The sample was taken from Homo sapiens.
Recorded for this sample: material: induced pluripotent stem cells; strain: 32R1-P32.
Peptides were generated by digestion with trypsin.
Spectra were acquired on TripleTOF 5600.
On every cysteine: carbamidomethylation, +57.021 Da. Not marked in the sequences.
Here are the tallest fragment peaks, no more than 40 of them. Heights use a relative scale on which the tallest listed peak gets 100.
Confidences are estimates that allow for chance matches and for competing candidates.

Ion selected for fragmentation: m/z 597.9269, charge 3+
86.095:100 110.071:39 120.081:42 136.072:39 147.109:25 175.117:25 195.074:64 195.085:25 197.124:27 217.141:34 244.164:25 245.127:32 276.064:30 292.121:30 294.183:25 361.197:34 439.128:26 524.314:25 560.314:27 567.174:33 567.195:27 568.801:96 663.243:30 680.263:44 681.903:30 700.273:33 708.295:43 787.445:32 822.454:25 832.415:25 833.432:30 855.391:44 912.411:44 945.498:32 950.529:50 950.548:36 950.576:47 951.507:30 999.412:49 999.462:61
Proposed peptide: DCYQIISGFTDSEEK
Confidence: very high, 99%
Molecular formula: C76H114N18O30S; Calculated mass: 1790.7669 Da; Precursor mass error: -4.5 ppm; Bonds covered: 7 of 14; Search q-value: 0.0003; Source protein: FYVE, RhoGEF and PH domain-containing protein 4 (FGD4, Q96M96); Neutral mass: 1790.759 Da; Stretches of unproven order: D1-C2, G8-F9, T10-K15
Peak assignments: 86.095: immonium L/I, 120.081: immonium F, 276.064: b2, 439.128: b3, 567.195: b4, 663.243: b5-NH3, 680.263: b5, 708.295: y6, 912.411: y8, 999.412: y9